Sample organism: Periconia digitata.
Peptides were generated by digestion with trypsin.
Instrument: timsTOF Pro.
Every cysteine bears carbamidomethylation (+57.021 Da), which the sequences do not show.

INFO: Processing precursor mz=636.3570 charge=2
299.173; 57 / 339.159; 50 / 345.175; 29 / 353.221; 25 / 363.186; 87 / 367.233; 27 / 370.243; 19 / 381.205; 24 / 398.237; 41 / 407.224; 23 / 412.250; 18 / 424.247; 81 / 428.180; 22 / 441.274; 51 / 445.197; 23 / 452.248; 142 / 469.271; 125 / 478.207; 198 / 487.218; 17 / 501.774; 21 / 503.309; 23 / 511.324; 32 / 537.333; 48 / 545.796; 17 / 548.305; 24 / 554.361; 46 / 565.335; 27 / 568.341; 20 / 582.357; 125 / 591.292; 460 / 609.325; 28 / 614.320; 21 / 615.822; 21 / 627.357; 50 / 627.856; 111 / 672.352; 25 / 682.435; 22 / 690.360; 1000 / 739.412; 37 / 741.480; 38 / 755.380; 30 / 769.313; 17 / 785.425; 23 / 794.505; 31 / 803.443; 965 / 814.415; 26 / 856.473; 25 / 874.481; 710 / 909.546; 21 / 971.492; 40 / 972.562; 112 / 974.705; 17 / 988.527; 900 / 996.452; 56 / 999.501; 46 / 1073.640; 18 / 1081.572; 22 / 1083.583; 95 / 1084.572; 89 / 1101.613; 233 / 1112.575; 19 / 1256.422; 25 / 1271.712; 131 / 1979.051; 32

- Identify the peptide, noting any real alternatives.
  GLLNAIVIDESK
Confidence: 0.99

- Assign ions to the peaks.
  363.186 [y3+], 478.207 [y4+], 591.292 [y5+], 690.360 [y6+], 803.443 [y7+], 874.481 [y8+], 988.527 [y9+], 1101.613 [y10+], 398.237 [b4+], 469.271 [b5+], 582.357 [b6+], 794.505 [b8+], 909.546 [b9+], 345.175 [y3-H2O+], 672.352 [y6-H2O+], 785.425 [y7-H2O+], 856.473 [y8-H2O+], 971.492 [y9-NH3+], 1083.583 [y10-H2O+], 1084.572 [y10-NH3+], 381.205 [b4-NH3+], 452.248 [b5-NH3+], 565.335 [b6-NH3+], 370.243 [a4+], 554.361 [a6+], 627.357 [prec-H2O++], 627.856 [prec-NH3++], 1271.712 [prec+], 412.250 [int(LLNA)]

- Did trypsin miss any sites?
  Zero missed sites.

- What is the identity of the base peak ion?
  m/z 690.360 is labelled y6+, which refers to the last 6 residues (VIDESK), charge 1+.

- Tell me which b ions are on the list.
  b4, b5, b6, b8 and b9.

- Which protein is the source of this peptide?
  ornithine aminotransferase (PDIGIT_LOCUS14804, A0A9W4UTL7), residues 387 to 398.